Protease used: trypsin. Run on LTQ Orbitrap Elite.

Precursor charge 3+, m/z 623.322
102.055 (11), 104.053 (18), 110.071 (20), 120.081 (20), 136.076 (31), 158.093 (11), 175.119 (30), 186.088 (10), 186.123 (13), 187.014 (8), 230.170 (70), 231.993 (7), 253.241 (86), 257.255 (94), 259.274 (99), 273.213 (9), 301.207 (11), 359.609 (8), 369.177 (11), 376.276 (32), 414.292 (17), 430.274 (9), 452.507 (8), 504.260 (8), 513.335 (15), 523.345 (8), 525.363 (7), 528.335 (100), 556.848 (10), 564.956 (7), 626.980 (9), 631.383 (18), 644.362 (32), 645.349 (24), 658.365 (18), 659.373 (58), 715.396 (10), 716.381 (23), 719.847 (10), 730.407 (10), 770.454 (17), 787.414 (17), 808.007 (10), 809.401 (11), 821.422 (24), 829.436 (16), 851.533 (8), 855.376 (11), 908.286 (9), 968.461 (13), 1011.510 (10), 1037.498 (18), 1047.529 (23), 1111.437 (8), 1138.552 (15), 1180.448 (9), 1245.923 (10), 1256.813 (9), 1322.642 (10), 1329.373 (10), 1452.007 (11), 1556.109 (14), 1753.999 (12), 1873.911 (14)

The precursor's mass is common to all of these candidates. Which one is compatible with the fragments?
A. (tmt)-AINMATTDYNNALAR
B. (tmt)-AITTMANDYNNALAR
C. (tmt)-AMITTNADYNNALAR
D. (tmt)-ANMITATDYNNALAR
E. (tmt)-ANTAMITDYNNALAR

A
Matched b and y ions by option: 12 for A, 7 for B, 6 for C, 8 for D and 7 for E.

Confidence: confident
Ion assignments: 104.053 (Imm-M), 136.076 (Imm-Y), 158.093 (y1-NH3), 175.119 (y1), 230.170 (cleaved tag), 273.213 (a1), 301.207 (b1), 414.292 (b2), 430.274 (y4), 528.335 (b3), 658.365 (y6), 659.373 (b4), 730.407 (b5), 821.422 (y7), 1037.498 (y9), 1047.529 (b8), 1138.552 (y10)